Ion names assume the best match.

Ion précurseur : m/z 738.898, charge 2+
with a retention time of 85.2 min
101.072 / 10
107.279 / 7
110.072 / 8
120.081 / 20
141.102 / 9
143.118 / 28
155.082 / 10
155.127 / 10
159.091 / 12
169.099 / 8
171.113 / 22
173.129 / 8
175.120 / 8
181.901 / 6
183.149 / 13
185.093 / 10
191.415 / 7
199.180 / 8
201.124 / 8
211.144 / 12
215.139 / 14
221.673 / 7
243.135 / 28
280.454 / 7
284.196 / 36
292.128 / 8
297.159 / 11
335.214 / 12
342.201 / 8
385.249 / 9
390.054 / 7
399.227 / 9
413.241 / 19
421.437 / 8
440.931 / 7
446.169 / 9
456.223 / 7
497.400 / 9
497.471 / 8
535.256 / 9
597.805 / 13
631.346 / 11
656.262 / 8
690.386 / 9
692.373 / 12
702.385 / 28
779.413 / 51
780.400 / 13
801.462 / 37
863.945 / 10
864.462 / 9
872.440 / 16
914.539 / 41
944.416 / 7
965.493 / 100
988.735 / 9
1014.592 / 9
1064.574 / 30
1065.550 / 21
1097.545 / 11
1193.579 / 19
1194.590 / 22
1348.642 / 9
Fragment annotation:
| m/z | ion |
|---|---|
| 101.072 | Q immonium |
| 143.118 | a(2) |
| 159.091 | W immonium |
| 171.113 | b(2) |
| 284.196 | b(3) |
| 335.214 | y(3) |
| 342.201 | internal LEV |
| 385.249 | a(4) |
| 413.241 | b(4) |
| 692.373 | y(6) |
| 779.413 | y(7) |
| 965.493 | y(8) |
Possible identities:
1. GILEVWSTQQGPR(+6) (99%)
Modified residues: a heavy SILAC label on R13
Chemical formula: C59[13C]6H103N19O20
Explained intensity: 33%
Backbone bonds with an ion: 7 of 12
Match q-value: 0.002
From protein: Rab3 GTPase-activating protein non-catalytic subunit (RAB3GAP2, Q9H2M9)
Position in protein: 473-485
Protein's organism: Homo sapiens

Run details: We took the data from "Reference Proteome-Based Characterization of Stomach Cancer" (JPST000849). Origin (species): Homo sapiens. Sample details: strain: SNU-1; material: cells; health: stomach cancer; fraction: fraction 7. Digested with trypsin. Measured on Q Exactive (HCD).